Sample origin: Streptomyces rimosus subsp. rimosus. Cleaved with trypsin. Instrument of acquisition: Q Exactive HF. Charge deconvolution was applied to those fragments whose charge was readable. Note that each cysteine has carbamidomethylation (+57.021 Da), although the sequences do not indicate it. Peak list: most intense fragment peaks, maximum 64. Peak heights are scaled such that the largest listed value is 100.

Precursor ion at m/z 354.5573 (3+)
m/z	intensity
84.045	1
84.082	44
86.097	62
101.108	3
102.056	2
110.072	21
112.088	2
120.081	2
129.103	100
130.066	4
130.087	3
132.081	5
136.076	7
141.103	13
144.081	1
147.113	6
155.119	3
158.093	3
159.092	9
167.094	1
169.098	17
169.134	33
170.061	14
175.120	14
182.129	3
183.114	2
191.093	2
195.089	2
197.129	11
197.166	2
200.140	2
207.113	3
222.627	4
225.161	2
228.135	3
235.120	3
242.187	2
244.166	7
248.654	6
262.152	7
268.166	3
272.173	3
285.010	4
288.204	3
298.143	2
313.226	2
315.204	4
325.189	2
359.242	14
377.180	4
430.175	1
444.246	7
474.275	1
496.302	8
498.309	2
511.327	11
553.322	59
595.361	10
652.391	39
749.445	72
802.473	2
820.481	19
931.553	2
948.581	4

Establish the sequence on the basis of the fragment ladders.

Precursor record: m/z 354.5573 | charge 3+ | neutral mass 1060.650 Da.

The y series is read from the C-terminus and starts from water plus a proton (19.018):
y1 175.120: +156.102 = R
y2 288.204: +113.084 = L/I
y3 359.242: +71.038 = A
y4 496.302: +137.060 = H
y5 553.322: +57.020 = G
y6 652.391: +99.069 = V
y7 749.445: +97.054 = P
y8 820.481: +71.036 = A
y9 948.581: +128.100 = K
From: last y ion; to: whole peptide (MH+); difference: 113.08 = L/I

b series from the N-terminal end, starting value H+ (1.007):
b2 242.187: +241.180 = maybe K + L/I; order not shown
b3 313.226: +71.039 = A

matched_peptide = LKAPVGHALR; calculated_mass = 1060.651 Da. Telling L from I takes more than these masses.

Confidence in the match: confident
Interpreted peaks: 84.082: immonium K-NH3; 86.097: immonium L/I; 101.108: immonium K; 110.072: immonium H; 112.088: immonium R-NH3; 141.103: internal AP-CO; 158.093: y1-NH3; 167.094: internal GH-CO; 169.098: internal AP; 175.120: y1; 195.089: internal GH; 197.129: b4-NH3 2+; 200.140: internal KA; 225.161: b2-NH3; 242.187: b2; 248.654: y4 2+; 268.166: internal APV; 288.204: y2; 313.226: b3; 325.189: internal APVG; 359.242: y3; 496.302: y4; 553.322: y5; 652.391: y6; 749.445: y7; 820.481: y8; 931.553: y9-NH3; 948.581: y9